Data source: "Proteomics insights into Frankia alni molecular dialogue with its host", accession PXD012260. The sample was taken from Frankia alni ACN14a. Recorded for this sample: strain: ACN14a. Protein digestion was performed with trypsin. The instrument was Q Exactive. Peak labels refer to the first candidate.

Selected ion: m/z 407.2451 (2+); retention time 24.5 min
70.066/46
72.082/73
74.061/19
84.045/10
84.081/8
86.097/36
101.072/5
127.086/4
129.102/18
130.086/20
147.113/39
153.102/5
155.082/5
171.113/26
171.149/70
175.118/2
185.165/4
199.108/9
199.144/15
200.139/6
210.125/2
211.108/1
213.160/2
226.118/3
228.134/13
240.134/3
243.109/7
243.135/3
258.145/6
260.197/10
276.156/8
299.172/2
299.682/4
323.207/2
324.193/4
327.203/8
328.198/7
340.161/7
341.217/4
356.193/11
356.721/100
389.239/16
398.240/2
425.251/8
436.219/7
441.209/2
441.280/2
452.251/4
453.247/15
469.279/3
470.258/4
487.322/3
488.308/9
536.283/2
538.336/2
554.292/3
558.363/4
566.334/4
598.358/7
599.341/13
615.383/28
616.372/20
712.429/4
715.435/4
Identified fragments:
mz,ion
147.113,y1
260.197,y2
487.322,y4
558.363,y5
615.383,y6
712.429,y7
356.721,y7^2+
199.108,b2
441.209,b5
554.292,b6
129.102,y1-18
130.086,y1-17
598.358,y6-17
299.682,y6-17^2+
536.283,b6-18
74.061,a1
171.113,a2
228.134,a3
398.240,parent-18^2+
127.086,internal-PG-28
155.082,internal-PG
226.118,internal-PGA
243.109,internal-GAN
299.172,internal-ANI
340.161,internal-PGAN
341.217,internal-NII
356.193,internal-GANI
453.247,internal-PGANI
566.334,internal-PGANII
70.066,imm(P)
84.081,imm(K-17)
86.097,imm(L/I)
Candidates:
  TPGANIIK - 99%
Formula: C36H64N10O11 | Theoretical neutral mass: 812.4756 Da | Explained intensity: 58% | Cleavages seen: 7 of 7 | Protein: Isocitrate dehydrogenase [NADP] (icd, Q0RKL6) | Residues: 75-82 | Species: Frankia alni
Apparently also in the isolation window: VVQVLEK/2 at m/z 407.76, with b2 199.144, y2 276.156, b3 327.203, y3 389.239, y4 488.308, y6 715.435